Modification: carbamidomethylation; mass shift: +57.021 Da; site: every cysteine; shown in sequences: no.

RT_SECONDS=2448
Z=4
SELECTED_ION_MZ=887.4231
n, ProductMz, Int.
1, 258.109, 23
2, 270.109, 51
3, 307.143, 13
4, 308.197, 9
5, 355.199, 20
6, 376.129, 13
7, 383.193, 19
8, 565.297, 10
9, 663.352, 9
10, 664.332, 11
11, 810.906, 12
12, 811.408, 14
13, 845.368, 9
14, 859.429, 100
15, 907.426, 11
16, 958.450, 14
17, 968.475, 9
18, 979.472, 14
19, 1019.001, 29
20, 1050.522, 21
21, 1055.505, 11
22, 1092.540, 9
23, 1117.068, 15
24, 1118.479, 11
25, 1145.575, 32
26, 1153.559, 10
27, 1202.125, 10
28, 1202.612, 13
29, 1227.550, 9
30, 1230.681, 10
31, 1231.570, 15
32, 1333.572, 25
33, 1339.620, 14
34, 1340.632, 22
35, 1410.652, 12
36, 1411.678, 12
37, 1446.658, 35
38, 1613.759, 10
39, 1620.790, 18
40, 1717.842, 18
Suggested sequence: unknown

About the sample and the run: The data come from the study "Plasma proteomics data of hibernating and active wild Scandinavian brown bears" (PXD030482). The sample comes from Ursus arctos arctos. Conditions of this sample: material: blood plasma (EDTA); extract: 50K MWCO filter permeate. Protease used: trypsin. Spectra were recorded on Q Exactive HF using HCD fragmentation.